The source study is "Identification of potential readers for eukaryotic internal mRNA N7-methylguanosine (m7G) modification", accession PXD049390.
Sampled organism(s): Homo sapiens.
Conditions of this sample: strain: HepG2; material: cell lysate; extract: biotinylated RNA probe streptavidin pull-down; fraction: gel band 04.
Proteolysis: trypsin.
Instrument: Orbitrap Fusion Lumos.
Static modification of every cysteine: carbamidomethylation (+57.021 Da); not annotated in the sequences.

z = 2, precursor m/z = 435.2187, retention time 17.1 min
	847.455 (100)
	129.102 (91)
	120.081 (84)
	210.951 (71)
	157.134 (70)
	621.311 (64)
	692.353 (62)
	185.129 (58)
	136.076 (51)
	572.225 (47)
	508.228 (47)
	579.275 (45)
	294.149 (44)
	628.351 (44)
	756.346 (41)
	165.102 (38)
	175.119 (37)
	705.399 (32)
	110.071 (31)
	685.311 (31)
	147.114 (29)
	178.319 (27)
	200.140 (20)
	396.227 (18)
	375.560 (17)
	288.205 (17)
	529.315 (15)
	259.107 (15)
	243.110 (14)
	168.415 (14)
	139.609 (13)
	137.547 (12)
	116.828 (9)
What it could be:
1. LAIMM(ox)M(ox)K, 65%
2. LAIM(ox)MM(ox)K, 30%
Marked peaks under the best match:
129.102  y1-H2O
147.114  y1
157.134  a2
185.129  b2
294.149  y2
508.228  y4-CH4SO
572.225  y4
621.311  y5-CH4SO
685.311  y5
692.353  y6-CH4SO
756.346  y6